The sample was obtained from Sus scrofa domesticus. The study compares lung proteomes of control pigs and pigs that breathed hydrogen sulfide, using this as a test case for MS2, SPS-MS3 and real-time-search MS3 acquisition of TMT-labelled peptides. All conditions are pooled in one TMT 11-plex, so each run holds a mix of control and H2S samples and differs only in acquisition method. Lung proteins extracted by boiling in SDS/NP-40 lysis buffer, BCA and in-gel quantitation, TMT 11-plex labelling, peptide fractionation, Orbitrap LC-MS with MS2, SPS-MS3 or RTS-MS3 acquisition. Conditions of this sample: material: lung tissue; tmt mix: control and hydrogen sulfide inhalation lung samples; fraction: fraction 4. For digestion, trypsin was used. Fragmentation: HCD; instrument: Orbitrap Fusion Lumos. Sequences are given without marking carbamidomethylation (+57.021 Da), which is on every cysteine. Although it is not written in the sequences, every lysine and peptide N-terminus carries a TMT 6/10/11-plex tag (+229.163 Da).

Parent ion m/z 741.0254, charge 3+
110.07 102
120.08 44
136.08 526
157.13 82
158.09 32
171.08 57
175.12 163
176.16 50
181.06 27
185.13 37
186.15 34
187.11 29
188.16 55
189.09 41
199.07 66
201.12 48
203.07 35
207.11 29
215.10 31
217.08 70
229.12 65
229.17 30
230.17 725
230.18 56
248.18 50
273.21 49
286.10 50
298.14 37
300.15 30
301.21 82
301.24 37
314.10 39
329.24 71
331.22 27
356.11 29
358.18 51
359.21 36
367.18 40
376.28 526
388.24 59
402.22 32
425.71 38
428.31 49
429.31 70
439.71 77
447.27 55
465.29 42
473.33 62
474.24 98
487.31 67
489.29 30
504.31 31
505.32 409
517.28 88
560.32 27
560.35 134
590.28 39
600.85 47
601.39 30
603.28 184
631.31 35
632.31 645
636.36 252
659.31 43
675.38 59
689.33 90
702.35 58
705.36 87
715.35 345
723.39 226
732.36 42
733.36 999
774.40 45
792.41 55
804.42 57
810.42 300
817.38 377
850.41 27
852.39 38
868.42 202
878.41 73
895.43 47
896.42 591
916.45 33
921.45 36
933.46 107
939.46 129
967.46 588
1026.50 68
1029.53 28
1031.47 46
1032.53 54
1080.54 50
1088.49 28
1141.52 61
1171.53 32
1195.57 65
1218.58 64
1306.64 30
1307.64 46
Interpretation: ASEDTYALDSESSMEK
P(correct): 99%
Next best: nothing close
Chemical formula: C87[13C]8H151N19[15N]2O37S
Mass error: +1.5 ppm
Bonds covered: 15 of 15
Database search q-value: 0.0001
Measured neutral mass: 2220.054 Da
Residues the ladder does not order: none
Assigned peaks: 136.08 is imm(Y); 157.13 is int. AL-CO; 185.13 is int. AL; 189.09 is int. SE-CO; 199.07 is int. SE-H2O; 201.12 is int. LD-CO; 203.07 is int. DS; 217.08 is int. SE; 229.12 is int. LD; 230.17 is intact tag; 273.21 is a1; 300.15 is int. ALD; 301.21 is b1; 376.28 is y1; 388.24 is b2; 487.31 is y2-H2O; 489.29 is a3; 505.32 is y2; 517.28 is b3; 632.31 is b4; 636.36 is y3; 705.36 is a5; 715.35 is b5-H2O; 723.39 is y4; 733.36 is b5; 792.41 is y5-H2O; 810.42 is y5; 868.42 is a6; 878.41 is b6-H2O; 896.42 is b6; 921.45 is y6-H2O; 939.46 is y6; 967.46 is b7; 1026.50 is y7; 1080.54 is b8; 1141.52 is y8; 1195.57 is b9; 1307.64 is y10-H2O